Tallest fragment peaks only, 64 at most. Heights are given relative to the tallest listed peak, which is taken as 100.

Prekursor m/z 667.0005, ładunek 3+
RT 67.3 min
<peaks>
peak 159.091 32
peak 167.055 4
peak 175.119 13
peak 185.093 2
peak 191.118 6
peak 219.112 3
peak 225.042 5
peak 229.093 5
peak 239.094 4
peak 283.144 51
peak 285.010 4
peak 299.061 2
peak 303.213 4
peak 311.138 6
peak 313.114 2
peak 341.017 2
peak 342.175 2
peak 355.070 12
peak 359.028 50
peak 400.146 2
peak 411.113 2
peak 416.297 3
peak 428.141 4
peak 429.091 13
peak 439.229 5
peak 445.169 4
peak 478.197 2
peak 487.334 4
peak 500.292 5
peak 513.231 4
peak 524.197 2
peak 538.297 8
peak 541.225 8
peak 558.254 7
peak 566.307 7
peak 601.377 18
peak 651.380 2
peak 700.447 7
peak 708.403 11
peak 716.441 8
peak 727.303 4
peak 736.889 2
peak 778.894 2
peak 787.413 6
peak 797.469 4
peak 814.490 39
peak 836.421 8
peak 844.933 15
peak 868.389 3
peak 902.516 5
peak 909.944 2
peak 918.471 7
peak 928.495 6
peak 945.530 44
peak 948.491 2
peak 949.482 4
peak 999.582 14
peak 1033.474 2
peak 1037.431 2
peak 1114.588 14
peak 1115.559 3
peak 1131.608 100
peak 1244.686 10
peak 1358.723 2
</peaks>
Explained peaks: 175.12 [y(1) +R], 303.21 [y(2) +K], 416.30 [y(3) +I], 487.33 [y(4) +A], 601.38 [y(5) +N], 700.45 [y(6) +V], 814.49 [y(7) +N], 945.53 [y(8) +M], 1131.61 [y(9) +W], 566.31 [y(9)++], 1244.69 [y(10) +I], 1358.72 [y(11) +N], 736.89 [y(12)++ +N], 787.41 [y(13)++ +T], 844.93 [y(14)++ +N(deam)], 918.47 [y(15)++ +F], 311.14 [b(2) +YF], 868.39 [b(7)], 797.47 [y(7)-NH3], 928.50 [y(8)-NH3], 1114.59 [y(9)-NH3], 778.89 [y(13)-NH3++], 836.42 [y(14)-NH3++], 909.94 [y(15)-NH3++], 1037.43 [b(8)-NH3], 283.14 [a(2)], 229.09 [internal NN], 342.18 [internal NNI], 445.17 [internal N(deam)TNN], 159.09 [Imm-W]
Matches:
#1 YFN(deam)TNNIWMNVNAIKR (confidence 0.98)
Formula: C90H135N25O25S
Precursor mass error: +0.8 ppm
Bond coverage: 15 of 15
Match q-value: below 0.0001
From protein: UTP--glucose-1-phosphate uridylyltransferase (SMACR_04810, A0A8S8ZWD4)
Organism: Sordaria macrospora
Observed mass: 1997.980 Da

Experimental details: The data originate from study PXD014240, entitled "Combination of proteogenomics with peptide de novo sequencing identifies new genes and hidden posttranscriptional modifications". The sample originates from Sordaria macrospora. Conditions of this sample: strain: R19027 (wild type); genotype: wild type; genome: PRJNA391581; material: mycelium; time: 7 days; medium: BMM liquid medium; method: trypsin digestion, pH 8. Proteins were digested with trypsin.